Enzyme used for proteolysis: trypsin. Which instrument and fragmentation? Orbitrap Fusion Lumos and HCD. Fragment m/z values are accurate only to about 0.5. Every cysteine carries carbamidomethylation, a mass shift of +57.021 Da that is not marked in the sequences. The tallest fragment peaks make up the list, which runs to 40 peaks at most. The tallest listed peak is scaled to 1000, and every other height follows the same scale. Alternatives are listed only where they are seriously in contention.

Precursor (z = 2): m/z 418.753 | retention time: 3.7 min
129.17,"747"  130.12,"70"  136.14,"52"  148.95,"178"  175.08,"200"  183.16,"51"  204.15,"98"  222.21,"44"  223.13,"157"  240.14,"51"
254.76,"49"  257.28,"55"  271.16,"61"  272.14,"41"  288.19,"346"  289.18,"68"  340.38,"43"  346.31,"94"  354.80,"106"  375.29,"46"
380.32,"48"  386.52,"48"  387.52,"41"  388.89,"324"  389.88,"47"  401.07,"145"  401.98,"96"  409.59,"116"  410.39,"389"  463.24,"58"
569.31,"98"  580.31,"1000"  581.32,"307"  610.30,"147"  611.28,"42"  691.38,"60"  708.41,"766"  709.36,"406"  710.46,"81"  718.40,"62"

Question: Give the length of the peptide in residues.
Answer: Residue count: 7.

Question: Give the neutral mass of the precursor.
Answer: A neutral mass of 835.491 Da follows from (m/z − 1.00728) × 2.

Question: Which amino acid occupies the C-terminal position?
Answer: Arginine (R).

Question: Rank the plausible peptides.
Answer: KPPLEPR (99%)

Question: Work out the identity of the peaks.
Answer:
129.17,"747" [n/a]  130.12,"70" [n/a]  136.14,"52" [n/a]  148.95,"178" [n/a]  175.08,"200" [y_1]  183.16,"51" [n/a]  204.15,"98" [n/a]  222.21,"44" [n/a]  223.13,"157" [n/a]  240.14,"51" [n/a]
254.76,"49" [n/a]  257.28,"55" [n/a]  271.16,"61" [n/a]  272.14,"41" [n/a]  288.19,"346" [n/a]  289.18,"68" [n/a]  340.38,"43" [n/a]  346.31,"94" [n/a]  354.80,"106" [y_6²⁺]  375.29,"46" [n/a]
380.32,"48" [n/a]  386.52,"48" [n/a]  387.52,"41" [n/a]  388.89,"324" [n/a]  389.88,"47" [n/a]  401.07,"145" [y_3]  401.98,"96" [n/a]  409.59,"116" [parent-H2O²⁺]  410.39,"389" [n/a]  463.24,"58" [n/a]
569.31,"98" [n/a]  580.31,"1000" [n/a]  581.32,"307" [n/a]  610.30,"147" [n/a]  611.28,"42" [n/a]  691.38,"60" [y_6-NH3]  708.41,"766" [y_6]  709.36,"406" [y_6 iso1]  710.46,"81" [n/a]  718.40,"62" [n/a]

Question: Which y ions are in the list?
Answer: y1, y3 and y6.